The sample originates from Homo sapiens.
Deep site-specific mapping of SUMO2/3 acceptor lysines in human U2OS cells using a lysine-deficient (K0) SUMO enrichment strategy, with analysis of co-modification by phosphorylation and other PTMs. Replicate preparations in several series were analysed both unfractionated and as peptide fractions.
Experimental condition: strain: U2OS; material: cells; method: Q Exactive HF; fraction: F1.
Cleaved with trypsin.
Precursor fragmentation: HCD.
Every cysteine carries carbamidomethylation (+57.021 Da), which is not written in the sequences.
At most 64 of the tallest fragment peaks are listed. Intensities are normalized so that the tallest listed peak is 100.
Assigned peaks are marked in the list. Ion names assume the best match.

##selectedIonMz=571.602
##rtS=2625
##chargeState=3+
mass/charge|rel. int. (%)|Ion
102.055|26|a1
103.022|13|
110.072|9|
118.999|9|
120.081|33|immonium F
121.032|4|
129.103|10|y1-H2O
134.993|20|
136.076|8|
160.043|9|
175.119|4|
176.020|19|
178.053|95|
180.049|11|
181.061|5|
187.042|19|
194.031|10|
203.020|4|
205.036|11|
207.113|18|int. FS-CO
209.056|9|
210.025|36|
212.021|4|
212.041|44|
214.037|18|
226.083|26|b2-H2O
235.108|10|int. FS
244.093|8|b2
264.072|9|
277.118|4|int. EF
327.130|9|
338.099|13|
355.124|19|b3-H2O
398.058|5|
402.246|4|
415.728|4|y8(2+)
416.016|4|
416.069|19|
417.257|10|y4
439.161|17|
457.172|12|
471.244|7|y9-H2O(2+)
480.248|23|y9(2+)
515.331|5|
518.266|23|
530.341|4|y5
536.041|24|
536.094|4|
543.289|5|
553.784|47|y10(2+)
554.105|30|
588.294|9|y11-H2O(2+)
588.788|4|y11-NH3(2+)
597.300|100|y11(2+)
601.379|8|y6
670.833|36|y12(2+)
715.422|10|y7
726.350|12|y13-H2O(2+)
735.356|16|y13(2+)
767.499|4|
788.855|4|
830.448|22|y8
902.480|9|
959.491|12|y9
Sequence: ENEFSFEDNAIRGGK [confident, 99%]
Calculated mass: 1711.7802 Da; Source protein: Chromodomain-helicase-DNA-binding protein 4 (CHD4, Q14839); Taxon: Homo sapiens; Neutral mass: 1711.784 Da; Order taken from the database: E1-N2, R12-K15